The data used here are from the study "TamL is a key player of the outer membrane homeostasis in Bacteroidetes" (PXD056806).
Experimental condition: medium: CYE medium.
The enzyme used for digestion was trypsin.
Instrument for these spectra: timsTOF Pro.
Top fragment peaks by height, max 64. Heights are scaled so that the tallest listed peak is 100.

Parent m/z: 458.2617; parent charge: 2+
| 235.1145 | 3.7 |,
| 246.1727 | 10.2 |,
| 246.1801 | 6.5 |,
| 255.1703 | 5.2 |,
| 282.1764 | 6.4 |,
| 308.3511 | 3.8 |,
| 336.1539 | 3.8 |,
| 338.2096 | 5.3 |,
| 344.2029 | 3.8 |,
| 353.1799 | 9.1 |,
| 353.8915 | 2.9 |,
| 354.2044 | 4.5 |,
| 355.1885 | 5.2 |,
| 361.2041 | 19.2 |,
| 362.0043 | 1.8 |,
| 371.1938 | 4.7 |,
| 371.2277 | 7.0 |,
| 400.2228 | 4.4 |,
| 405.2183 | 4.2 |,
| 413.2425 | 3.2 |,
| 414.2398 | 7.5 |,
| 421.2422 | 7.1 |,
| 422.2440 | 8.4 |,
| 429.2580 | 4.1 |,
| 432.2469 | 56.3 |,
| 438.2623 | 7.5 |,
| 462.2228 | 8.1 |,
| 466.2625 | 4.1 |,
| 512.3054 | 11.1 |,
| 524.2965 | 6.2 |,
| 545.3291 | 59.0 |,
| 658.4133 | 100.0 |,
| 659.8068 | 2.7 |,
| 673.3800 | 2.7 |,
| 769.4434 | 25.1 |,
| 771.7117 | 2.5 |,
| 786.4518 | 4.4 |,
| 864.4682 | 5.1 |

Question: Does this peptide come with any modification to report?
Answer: Nope.

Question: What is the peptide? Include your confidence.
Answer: EQLIADVK, 0.99

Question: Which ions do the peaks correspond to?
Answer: y2 246.1801, b3-18 353.1799, y3 361.2041, b3 371.1938, internal LIAD 413.2425, y4-18 414.2398, y4 432.2469, b4-18 466.2625, y5 545.3291, y6 658.4133, y7-17 769.4434